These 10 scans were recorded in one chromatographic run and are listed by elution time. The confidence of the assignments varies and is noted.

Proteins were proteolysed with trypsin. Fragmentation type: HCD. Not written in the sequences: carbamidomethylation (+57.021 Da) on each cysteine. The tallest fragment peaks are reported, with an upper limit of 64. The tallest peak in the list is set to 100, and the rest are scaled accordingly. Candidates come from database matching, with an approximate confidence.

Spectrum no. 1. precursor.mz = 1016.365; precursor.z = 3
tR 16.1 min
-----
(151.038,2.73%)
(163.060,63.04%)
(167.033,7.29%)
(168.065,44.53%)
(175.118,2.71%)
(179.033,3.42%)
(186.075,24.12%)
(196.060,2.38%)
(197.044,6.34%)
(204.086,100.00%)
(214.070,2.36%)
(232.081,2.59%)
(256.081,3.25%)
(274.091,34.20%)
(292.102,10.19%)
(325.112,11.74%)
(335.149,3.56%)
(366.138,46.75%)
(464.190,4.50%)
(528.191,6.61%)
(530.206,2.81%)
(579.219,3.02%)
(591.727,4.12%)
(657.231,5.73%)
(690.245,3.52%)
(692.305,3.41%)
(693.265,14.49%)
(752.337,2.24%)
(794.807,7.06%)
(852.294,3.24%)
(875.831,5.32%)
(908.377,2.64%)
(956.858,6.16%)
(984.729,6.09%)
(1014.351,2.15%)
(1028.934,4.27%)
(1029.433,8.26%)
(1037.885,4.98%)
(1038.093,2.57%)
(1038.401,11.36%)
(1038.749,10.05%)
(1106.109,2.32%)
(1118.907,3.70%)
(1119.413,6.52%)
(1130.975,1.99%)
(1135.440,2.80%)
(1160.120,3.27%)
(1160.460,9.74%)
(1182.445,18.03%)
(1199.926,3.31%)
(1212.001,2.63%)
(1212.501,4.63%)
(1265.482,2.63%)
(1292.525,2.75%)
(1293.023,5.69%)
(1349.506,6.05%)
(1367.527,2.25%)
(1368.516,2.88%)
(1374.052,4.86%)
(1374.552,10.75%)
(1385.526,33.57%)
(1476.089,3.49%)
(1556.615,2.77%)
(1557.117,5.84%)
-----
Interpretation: NCTDIDECR with an N-glycan of about 1865 Da, composition not settled
Estimated confidence: 90%
Peak labels: oxonium HexNAc-2H2O at 168.065, y1 at 175.118, oxonium HexNAc-H2O at 186.075, oxonium HexNAc at 204.086, y2 at 335.149, oxonium HexHexNAc at 366.138, y3 at 464.190, oxonium Hex2HexNAc at 528.191, Y2^3+ at 530.206, y4 at 579.219, Y0^2+ at 591.727, y5 at 692.305, Y1^2+ at 693.265, Y2^2+ at 794.807, Y3^2+ at 875.831, y7 at 908.377, Y4^2+ at 956.858, Y5^2+ at 1037.885, Y0 at 1182.445, Y1 at 1385.526

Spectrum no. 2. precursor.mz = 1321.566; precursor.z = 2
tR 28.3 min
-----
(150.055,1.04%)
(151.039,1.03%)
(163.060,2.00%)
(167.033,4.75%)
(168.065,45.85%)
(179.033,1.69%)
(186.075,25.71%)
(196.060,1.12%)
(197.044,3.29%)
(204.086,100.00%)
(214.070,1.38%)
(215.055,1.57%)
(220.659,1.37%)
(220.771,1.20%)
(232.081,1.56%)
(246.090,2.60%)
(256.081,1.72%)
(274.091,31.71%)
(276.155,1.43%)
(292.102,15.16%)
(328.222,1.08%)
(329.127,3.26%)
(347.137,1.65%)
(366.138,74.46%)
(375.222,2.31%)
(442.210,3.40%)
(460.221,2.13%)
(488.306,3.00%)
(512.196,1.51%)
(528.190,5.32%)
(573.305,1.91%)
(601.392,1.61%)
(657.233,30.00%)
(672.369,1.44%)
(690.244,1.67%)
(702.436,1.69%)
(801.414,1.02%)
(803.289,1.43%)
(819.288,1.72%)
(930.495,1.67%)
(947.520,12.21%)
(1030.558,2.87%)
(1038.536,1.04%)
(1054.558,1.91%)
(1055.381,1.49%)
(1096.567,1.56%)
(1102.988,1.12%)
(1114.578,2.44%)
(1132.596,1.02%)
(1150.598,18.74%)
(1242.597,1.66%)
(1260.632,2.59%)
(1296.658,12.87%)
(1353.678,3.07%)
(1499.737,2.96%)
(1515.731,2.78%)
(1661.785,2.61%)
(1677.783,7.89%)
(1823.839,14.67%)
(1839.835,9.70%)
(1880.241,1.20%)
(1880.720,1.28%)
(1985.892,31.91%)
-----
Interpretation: N(+1694.60)MTLLVEK
Estimated confidence: 90%
Peak labels: oxonium HexNAc-2H2O at 168.065, oxonium HexNAc-H2O at 186.075, oxonium HexNAc at 204.086, b2 at 246.090, oxonium NeuAc-H2O at 274.091, y2 at 276.155, oxonium NeuAc at 292.102, TLL internal at 328.222, b3-H2O at 329.127, b3 at 347.137, oxonium HexHexNAc at 366.138, y3 at 375.222, b4-H2O at 442.210, b4 at 460.221, y4 at 488.306, oxonium HexHexNAcFuc at 512.196, oxonium Hex2HexNAc at 528.190, b5 at 573.305, y5 at 601.392, oxonium HexHexNAcNeuAc at 657.233, b6 at 672.369, y6 at 702.436, b7 at 801.414, Y0 at 947.520, Y1 at 1150.598, Y1+Fuc at 1296.658, Y2 at 1353.678, Y2+Fuc at 1499.737, Y3 at 1515.731, Y4 at 1677.783, Y5 at 1839.835

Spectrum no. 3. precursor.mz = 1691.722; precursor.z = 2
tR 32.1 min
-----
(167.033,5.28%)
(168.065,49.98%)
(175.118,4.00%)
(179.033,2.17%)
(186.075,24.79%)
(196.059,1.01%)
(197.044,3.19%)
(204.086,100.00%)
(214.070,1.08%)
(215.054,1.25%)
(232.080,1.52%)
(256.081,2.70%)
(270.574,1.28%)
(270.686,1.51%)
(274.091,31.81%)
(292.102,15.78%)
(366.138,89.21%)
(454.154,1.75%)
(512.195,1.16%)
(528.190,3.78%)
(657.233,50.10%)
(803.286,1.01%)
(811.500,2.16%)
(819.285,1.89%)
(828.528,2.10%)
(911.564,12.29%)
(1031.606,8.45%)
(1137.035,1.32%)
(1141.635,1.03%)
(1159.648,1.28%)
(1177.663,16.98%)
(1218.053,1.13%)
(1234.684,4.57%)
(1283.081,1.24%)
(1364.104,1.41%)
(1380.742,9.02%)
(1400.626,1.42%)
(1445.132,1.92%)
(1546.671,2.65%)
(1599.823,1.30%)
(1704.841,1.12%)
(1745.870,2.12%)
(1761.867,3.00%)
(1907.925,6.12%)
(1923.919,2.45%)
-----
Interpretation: no peptide assigned

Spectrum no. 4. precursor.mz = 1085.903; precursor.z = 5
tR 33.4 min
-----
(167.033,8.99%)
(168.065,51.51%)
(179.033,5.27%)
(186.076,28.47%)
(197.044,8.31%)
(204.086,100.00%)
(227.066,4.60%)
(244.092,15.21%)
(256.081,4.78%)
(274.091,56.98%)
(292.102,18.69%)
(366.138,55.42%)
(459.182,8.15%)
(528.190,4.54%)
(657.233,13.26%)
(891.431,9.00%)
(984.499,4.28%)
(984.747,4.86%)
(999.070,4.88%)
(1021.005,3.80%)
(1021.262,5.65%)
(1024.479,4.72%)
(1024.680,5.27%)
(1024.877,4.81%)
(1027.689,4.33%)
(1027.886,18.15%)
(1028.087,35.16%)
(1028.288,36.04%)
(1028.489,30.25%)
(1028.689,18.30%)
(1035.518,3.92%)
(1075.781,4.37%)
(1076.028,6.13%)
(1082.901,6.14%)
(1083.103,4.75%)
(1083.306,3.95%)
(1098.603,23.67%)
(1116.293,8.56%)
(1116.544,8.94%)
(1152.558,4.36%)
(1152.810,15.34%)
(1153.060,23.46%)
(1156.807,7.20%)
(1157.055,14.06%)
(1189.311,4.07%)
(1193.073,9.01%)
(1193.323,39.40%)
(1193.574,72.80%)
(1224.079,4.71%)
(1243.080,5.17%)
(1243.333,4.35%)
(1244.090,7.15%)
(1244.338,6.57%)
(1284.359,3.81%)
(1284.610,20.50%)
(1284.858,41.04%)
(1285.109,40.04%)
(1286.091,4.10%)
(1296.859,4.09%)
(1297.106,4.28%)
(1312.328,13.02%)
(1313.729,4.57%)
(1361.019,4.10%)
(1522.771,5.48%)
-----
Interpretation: no peptide assigned

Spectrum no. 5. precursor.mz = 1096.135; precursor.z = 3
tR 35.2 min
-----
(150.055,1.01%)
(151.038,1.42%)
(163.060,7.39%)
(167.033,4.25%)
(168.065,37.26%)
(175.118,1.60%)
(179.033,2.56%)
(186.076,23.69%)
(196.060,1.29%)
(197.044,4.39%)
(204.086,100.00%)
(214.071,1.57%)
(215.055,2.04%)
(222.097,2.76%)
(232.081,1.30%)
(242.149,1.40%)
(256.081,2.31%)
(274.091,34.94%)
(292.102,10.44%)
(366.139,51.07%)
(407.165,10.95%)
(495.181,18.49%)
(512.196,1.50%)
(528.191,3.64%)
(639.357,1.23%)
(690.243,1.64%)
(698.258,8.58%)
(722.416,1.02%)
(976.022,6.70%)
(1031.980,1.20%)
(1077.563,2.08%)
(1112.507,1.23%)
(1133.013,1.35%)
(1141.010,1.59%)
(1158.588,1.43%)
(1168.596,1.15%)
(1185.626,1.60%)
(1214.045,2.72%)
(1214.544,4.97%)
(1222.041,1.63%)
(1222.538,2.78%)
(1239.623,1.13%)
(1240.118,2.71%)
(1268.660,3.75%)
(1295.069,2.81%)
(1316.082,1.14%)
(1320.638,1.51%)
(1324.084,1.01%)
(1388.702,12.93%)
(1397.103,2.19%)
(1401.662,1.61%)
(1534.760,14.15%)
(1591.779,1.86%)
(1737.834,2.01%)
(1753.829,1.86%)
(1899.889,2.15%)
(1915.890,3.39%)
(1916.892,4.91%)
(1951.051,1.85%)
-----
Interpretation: SYN(+2100.76)VTSVLFR
Estimated confidence: 90%
Peak labels: oxonium HexNAc-2H2O at 168.065, y1 at 175.118, oxonium HexNAc-H2O at 186.076, oxonium HexNAc at 204.086, oxonium NeuAc-H2O at 274.091, oxonium NeuAc at 292.102, oxonium HexHexNAc at 366.139, oxonium HexHexNAcFuc at 512.196, oxonium Hex2HexNAc at 528.191, y6 at 722.416, Y0 at 1185.626, Y1 at 1388.702, Y1+Fuc at 1534.760, Y2 at 1591.779, Y2+Fuc at 1737.834, Y3 at 1753.829, Y4 at 1915.890, Y4 isotope at 1916.892

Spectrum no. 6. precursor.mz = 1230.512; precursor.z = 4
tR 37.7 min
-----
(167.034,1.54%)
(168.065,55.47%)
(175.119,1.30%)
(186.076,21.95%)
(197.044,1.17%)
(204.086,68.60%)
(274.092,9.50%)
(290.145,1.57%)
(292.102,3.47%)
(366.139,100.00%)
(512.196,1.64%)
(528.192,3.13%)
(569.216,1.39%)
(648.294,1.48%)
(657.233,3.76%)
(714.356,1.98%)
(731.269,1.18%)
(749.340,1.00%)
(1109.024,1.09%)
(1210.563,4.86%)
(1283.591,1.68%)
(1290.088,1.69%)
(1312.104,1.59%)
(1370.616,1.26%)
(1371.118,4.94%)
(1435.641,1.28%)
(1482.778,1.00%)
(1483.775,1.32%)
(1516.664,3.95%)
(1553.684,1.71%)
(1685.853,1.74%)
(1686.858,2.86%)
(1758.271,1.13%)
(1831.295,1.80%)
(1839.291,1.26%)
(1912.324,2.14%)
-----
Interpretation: none found

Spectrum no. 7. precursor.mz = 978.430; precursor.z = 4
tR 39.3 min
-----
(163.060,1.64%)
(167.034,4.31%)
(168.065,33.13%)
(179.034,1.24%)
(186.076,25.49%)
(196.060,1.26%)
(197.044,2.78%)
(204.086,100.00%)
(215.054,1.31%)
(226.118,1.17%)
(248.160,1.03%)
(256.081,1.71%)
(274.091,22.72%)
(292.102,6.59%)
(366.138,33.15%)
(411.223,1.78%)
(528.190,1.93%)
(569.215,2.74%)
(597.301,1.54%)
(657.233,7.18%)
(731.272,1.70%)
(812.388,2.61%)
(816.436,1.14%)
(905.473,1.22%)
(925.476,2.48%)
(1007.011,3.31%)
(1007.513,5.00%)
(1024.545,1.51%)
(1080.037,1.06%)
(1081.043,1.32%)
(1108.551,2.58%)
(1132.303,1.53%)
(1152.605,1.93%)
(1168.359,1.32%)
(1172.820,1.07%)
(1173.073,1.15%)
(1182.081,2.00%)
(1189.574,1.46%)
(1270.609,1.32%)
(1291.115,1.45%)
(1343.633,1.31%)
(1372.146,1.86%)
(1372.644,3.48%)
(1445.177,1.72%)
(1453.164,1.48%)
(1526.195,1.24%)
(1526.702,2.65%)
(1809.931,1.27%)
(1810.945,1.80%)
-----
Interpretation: LN(+2100.76)DTTLQVLNTWYTK
Estimated confidence: 90%
Peak labels: oxonium HexNAc-2H2O at 168.065, oxonium HexNAc-H2O at 186.076, oxonium HexNAc at 204.086, y2 at 248.160, oxonium NeuAc-H2O at 274.091, oxonium NeuAc at 292.102, oxonium HexHexNAc at 366.138, y3 at 411.223, oxonium Hex2HexNAc at 528.190, y4 at 597.301, oxonium HexHexNAcNeuAc at 657.233, y6 at 812.388, Y0^2+ at 905.473, y7 at 925.476, Y1^2+ at 1007.011, y8-NH3 at 1007.513, y8 at 1024.545, Y1+Fuc^2+ at 1080.037, Y2^2+ at 1108.551, y9 at 1152.605, Y3^2+ at 1189.574, Y4^2+ at 1270.609, Y0 at 1809.931, Y0 isotope at 1810.945

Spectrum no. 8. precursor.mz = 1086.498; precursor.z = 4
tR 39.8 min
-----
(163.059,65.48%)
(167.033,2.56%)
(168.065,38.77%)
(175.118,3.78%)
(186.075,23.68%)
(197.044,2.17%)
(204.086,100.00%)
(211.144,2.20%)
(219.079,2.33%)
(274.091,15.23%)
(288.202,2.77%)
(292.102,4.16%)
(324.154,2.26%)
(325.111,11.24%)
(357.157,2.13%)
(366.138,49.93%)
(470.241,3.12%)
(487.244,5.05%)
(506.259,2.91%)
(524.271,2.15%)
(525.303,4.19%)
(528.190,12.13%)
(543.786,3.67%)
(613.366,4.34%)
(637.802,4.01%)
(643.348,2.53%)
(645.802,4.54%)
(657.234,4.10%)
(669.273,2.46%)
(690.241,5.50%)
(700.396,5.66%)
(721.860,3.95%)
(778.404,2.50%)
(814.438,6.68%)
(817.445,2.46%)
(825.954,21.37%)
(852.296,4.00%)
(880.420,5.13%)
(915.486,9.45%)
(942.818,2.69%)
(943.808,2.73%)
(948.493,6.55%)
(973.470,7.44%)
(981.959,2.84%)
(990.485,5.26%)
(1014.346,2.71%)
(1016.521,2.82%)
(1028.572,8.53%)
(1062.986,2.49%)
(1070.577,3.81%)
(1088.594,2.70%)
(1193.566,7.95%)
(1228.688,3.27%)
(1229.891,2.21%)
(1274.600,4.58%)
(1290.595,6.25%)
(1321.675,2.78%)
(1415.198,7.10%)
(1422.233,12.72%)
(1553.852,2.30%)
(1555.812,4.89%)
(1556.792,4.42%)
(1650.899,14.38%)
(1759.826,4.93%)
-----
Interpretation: no reliable match

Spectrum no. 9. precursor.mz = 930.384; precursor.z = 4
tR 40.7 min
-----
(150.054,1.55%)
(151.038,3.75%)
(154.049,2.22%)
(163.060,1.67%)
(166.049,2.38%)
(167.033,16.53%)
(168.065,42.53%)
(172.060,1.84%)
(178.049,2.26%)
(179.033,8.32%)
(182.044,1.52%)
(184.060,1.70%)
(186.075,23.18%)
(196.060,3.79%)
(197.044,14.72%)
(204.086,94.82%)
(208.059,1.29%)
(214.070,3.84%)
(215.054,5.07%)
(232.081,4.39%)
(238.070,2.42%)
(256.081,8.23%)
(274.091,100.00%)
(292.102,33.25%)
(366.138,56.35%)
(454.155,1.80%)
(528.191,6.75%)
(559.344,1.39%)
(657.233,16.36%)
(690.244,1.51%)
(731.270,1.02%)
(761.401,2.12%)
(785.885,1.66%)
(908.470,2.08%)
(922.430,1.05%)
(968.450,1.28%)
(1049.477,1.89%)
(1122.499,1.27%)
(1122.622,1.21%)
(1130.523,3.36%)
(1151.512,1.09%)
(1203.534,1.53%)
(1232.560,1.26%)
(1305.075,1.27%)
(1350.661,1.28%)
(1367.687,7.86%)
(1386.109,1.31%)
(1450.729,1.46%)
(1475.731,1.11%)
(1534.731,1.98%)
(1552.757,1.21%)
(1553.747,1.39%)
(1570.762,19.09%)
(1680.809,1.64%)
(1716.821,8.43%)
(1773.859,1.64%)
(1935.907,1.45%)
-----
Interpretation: N(+2350.83)MTLFSDLVAEK
Estimated confidence: 90%
Peak labels: oxonium HexNAc-2H2O at 168.065, oxonium HexNAc-H2O at 186.075, oxonium HexNAc at 204.086, oxonium NeuAc-H2O at 274.091, oxonium NeuAc at 292.102, oxonium HexHexNAc at 366.138, oxonium Hex2HexNAc at 528.191, y5 at 559.344, oxonium HexHexNAcNeuAc at 657.233, y7 at 761.401, Y1^2+ at 785.885, y8 at 908.470, b8 at 922.430, Y3^2+ at 968.450, Y4^2+ at 1049.477, Y0 at 1367.687, Y1 at 1570.762, Y1+Fuc at 1716.821, Y3 at 1935.907

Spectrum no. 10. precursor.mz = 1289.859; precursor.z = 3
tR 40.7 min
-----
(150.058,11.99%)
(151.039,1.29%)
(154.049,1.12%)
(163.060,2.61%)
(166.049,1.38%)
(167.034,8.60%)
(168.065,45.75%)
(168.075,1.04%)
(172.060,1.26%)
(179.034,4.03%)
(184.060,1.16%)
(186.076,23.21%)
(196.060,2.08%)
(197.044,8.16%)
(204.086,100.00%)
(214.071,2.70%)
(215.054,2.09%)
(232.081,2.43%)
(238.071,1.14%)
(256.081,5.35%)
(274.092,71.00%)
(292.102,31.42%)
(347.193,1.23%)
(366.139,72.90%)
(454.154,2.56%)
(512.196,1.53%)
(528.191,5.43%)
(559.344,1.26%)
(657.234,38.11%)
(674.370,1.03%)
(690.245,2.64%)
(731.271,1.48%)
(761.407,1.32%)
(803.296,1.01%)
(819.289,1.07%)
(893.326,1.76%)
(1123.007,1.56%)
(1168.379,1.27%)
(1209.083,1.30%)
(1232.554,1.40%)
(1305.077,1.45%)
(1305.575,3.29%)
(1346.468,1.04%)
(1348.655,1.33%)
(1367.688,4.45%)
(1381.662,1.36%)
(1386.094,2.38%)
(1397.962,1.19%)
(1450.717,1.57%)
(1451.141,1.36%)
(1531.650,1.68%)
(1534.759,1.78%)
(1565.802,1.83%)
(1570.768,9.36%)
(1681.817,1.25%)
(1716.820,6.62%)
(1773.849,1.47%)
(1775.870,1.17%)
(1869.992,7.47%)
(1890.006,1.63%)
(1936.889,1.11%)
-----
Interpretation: NMTLFSDLVAEK carrying about 2499 Da of N-glycan of unsettled composition, taking the precursor as the M+1 isotope peak
Estimated confidence: 90%
Peak labels: oxonium HexNAc-2H2O at 168.065, oxonium HexNAc-H2O at 186.076, oxonium HexNAc at 204.086, y3 at 347.193, oxonium HexHexNAc at 366.139, oxonium HexHexNAcFuc at 512.196, oxonium Hex2HexNAc at 528.191, y5 at 559.344, y6 at 674.370, y7 at 761.407, Y0 at 1367.688, Y1 at 1570.768, Y1+Fuc at 1716.820, Y2 at 1773.849